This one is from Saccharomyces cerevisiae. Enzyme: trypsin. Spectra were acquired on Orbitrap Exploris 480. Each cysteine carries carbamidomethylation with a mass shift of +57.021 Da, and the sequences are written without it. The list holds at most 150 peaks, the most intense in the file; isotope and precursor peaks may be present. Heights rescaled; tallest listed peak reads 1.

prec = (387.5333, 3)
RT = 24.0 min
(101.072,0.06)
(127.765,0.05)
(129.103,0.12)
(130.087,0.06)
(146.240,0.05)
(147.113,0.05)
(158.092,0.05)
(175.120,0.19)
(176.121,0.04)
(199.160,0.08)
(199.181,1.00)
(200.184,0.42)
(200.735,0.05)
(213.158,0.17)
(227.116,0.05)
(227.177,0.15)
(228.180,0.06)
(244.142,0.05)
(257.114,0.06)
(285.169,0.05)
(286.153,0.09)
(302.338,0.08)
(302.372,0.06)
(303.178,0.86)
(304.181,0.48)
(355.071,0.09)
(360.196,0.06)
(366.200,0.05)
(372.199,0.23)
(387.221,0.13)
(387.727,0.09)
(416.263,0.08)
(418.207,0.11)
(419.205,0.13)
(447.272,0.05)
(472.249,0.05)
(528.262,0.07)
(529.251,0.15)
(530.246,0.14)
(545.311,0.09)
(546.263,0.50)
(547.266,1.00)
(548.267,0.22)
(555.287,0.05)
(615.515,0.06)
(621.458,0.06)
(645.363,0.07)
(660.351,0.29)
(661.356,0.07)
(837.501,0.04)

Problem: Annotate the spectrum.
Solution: [(175.12, "y(1) +R"), (303.18, "y(2) +Q"), (416.26, "y(3) +L"), (545.31, "y(4) +E"), (244.14, "b(2) +SR"), (372.20, "b(3) +Q"), (158.09, "y(1)-NH3"), (285.17, "y(2)-H2O"), (286.15, "y(2)-NH3"), (227.12, "b(2)-NH3"), (366.20, "precursor-CH4SO³⁺"), (101.07, "imm(Q)"), (176.12, "y(1) iso1")]

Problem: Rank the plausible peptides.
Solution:
1) SRQPM[Oxidation]ELQR (confidence 99%)

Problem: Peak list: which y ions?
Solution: y1, y2, y3 and y4.